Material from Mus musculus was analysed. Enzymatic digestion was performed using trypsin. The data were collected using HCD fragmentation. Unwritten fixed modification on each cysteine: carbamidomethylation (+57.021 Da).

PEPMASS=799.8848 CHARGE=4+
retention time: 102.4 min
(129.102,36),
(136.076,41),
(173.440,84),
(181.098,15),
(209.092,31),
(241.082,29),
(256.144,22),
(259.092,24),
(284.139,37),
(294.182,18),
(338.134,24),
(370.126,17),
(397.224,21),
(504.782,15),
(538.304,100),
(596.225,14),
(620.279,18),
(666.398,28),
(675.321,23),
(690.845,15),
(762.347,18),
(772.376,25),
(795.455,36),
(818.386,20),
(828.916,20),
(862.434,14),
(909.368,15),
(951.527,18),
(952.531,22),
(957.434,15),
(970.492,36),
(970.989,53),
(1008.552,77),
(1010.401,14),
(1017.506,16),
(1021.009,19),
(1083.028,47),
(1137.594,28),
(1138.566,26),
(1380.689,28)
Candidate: QPEEEAENTKTPWLYDQEGGVEKPFFK (0.90)
PTMs: none
Calculated monoisotopic mass: 3195.5037 Da
Precursor error: +2.0 ppm
Backbone bonds with an ion: 11 of 26
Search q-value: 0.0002
From protein: Pericentriolar material 1 protein (Pcm1, Q9R0L6)
Protein's organism: Mus musculus
Precursor neutral mass: 3195.510 Da
Matched peaks:
(129.102,36) y1-H2O,
(136.076,41) imm Y,
(173.440,84) n/a,
(181.098,15) n/a,
(209.092,31) b2-NH3,
(241.082,29) EE-H2O internal,
(256.144,22) PW-CO internal,
(259.092,24) EE internal,
(284.139,37) PW internal,
(294.182,18) y2,
(338.134,24) b3-NH3,
(370.126,17) n/a,
(397.224,21) PWL internal,
(504.782,15) y9++,
(538.304,100) y4,
(596.225,14) b5-NH3,
(620.279,18) b11-H2O++,
(666.398,28) y5,
(675.321,23) n/a,
(690.845,15) y12++,
(762.347,18) b13-NH3++,
(772.376,25) y13++,
(795.455,36) n/a,
(818.386,20) b14-H2O++,
(828.916,20) y14++,
(862.434,14) n/a,
(909.368,15) b8-H2O,
(951.527,18) y8,
(952.531,22) n/a,
(957.434,15) b16-H2O++,
(970.492,36) y16++,
(970.989,53) y16++ M+1,
(1008.552,77) y9,
(1010.401,14) b9-H2O,
(1017.506,16) n/a,
(1021.009,19) y17++,
(1083.028,47) n/a,
(1137.594,28) y10,
(1138.566,26) n/a,
(1380.689,28) y12